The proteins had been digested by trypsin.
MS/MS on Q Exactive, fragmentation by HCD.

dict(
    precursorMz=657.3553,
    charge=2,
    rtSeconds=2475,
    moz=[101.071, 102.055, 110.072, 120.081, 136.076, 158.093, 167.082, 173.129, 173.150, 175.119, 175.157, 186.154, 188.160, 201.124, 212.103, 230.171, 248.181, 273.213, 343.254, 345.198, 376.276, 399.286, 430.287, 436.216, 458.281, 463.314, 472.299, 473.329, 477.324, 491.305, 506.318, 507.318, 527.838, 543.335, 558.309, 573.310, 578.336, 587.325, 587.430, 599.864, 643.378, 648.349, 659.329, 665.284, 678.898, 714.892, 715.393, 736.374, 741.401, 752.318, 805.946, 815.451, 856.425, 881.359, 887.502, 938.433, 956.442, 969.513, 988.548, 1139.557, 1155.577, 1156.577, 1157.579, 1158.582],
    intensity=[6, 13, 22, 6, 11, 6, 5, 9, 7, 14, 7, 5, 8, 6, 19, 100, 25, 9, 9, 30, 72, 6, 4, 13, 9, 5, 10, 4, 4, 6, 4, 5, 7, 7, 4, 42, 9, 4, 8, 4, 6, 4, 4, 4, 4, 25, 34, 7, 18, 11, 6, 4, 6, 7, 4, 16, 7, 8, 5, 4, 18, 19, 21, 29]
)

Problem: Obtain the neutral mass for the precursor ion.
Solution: From (m/z − 1.00728) × 2 we get 1312.696 Da.

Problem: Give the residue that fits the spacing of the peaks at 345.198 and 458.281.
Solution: The match is leucine or isoleucine (L/I): gap 113.083, residue mass 113.084.

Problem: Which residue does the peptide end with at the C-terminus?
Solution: K, that is, lysine.

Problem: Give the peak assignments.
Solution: 376.276 y1 +K[TMT6plex], 491.305 y2 +D, 578.336 y3 +S, 741.401 y4 +Y, 856.425 y5 +D, 969.513 y6 +L, 345.198 b1 +[TMT6plex]-D, 458.281 b2 +L, 573.310 b3 +D, 736.374 b4 +Y, 938.433 b6 +SD, 430.287 a2, 648.349 parent-H2O^2+, 136.076 immonium Y, 230.171 cleaved tag

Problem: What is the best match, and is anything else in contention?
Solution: [TMT6plex]-DLDYSDK[TMT6plex]
Match confidence: 0.99

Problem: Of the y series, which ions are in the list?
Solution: y1, y2, y3, y4, y5 and y6.

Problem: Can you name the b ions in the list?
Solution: b1, b2, b3, b4 and b6.